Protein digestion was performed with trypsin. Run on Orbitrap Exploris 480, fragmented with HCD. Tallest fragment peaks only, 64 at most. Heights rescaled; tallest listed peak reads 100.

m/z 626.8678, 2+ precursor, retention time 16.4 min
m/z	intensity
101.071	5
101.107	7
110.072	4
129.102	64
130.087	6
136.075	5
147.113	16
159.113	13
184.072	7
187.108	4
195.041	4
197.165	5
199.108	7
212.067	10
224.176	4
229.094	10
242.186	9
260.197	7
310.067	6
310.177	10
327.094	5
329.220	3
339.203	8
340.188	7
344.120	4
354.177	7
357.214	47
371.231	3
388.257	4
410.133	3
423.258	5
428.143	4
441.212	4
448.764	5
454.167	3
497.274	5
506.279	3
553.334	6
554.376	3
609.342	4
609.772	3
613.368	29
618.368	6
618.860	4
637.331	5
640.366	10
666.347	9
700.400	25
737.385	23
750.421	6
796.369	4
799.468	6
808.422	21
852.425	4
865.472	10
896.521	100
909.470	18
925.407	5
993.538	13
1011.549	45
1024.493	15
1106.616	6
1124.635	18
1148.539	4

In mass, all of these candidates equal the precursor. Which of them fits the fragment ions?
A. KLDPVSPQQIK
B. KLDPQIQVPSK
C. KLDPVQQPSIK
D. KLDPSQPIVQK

Which one? A, KLDPVSPQQIK.

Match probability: 0.99
Interpreted peaks: 896.52 is y8; 129.10 is y1-H2O; 357.21 is b3; 1011.55 is y9; 613.37 is y5; 700.40 is y6; 1124.64 is y10; 147.11 is y1; 159.11 is internal VS-CO; 993.54 is b9; 640.37 is b6; 865.47 is b8; 242.19 is b2; 339.20 is b3-H2O; 354.18 is internal PQQ; 260.20 is y2; 101.11 is a1; 340.19 is b3-NH3; 553.33 is b5; 130.09 is y1-NH3; 1106.62 is b10; 799.47 is y7; 448.76 is y8^2; 637.33 is internal PVSPQQ; 497.27 is b9^2; 101.07 is Q immonium; 224.18 is b2-H2O; 187.11 is internal VS; 441.21 is internal SPQQ; 388.26 is y3; 329.22 is a3; 371.23 is y3-NH3; 506.28 is y9^2
Probably co-isolated: NNDTAANELYK [z=2] - 229.09 is b2; 310.18 is y2; 344.12 is b3; 423.26 is y3; 666.35 is y5; 737.39 is y6; 808.42 is y7; 909.47 is y8; 1024.49 is y9